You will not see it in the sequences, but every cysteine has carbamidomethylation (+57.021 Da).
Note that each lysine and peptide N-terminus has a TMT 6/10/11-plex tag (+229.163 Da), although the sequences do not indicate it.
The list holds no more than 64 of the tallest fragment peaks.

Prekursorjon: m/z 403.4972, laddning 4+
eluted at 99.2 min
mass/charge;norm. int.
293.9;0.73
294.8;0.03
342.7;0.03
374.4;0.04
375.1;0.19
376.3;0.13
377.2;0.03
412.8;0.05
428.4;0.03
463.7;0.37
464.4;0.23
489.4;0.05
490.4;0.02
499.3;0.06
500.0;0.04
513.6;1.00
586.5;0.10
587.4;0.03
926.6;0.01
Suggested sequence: HPDIYAVPIK, probability 99%
Elemental formula: C71[13C]8H125N15[15N]2O18; Intensity explained: 81%; Bond coverage: 5 of 9; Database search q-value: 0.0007; Source protein: Tight junction protein 2 (TJP2, Q9UDY2); Organism: Homo sapiens; Measured neutral mass: 1609.960 Da; Order not fixed by the main ion series: H1-P2, D3-Y5, I9-K10
Peak labels:
b7^2: 513.6
y3^2: 293.9
b6^2: 463.7
b2: 464.4
y3: 586.5
y2: 489.4
b5^2: 428.4
y3 M+1: 587.4
y2 M+1: 490.4
b6: 926.6

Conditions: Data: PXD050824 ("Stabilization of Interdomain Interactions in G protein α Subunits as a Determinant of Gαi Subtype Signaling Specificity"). Species sampled: Homo sapiens. Proteolysis: trypsin. MS instrument: Orbitrap Fusion | fragmentation: CID. Fragment masses are of low resolution, good to about 0.5 m/z.